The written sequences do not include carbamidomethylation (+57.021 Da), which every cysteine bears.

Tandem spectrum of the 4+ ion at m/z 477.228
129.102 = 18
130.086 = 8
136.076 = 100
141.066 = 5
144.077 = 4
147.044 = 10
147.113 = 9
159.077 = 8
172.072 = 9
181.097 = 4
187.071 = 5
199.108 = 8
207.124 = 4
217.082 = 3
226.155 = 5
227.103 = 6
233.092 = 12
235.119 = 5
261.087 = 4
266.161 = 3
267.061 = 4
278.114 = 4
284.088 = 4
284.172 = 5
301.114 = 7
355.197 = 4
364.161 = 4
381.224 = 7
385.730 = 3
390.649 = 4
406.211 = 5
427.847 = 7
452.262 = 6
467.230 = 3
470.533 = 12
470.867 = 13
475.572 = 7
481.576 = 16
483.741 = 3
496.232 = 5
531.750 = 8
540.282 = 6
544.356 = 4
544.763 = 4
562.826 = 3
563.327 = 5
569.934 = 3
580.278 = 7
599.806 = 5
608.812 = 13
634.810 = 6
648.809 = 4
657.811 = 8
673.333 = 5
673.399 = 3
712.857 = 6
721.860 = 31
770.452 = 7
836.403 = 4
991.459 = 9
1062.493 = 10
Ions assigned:
* 147.113 = y(1) +K
* 284.172 = y(2) +H
* 381.224 = y(3) +P
* 452.262 = y(4) +A
* 483.741 = y(8)++
* 540.282 = y(9)++ +I
* 608.812 = y(10)++ +H
* 406.211 = y(10)+++
* 673.333 = y(11)++ +E
* 721.860 = y(12)++ +P
* 481.576 = y(12)+++
* 278.114 = b(2) +YN
* 129.102 = y(1)-H2O
* 130.086 = y(1)-NH3
* 266.161 = y(2)-H2O
* 599.806 = y(10)-H2O++
* 712.857 = y(12)-H2O++
* 261.087 = b(2)-NH3
* 144.077 = int. NG-CO
* 159.077 = int. GE-CO
* 172.072 = int. NG
* 187.071 = int. GE
* 199.108 = int. EP-CO
* 207.124 = int. PH-CO
* 227.103 = int. EP
* 235.119 = int. PH
* 301.114 = int. NGE
* 364.161 = int. PEH
* 136.076 = imm. Y
Ranking:
#1 YNGEPEHIERNDAPHK, probability 0.99
Elemental formula: C81H120N26O28
Calculated monoisotopic mass: 1904.8765 Da
Matched intensity: 62%
From protein: Delta(14)-sterol reductase LBR (LBR, Q14739)
Position in protein: 132-147
Precursor neutral mass: 1904.883 Da
Residues whose order the peaks leave open: Y1-N2, G3-E4, E9-D12

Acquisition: Sample species: Homo sapiens. Conditions of this sample: clinical group: histologically normal; time: fetal; material: testis; extract: basic reversed-phase peptide fractionation; method: basic reversed-phase fractionation, LTQ Orbitrap Elite; fraction: 01. The protease here was trypsin. Fragmentation method: HCD.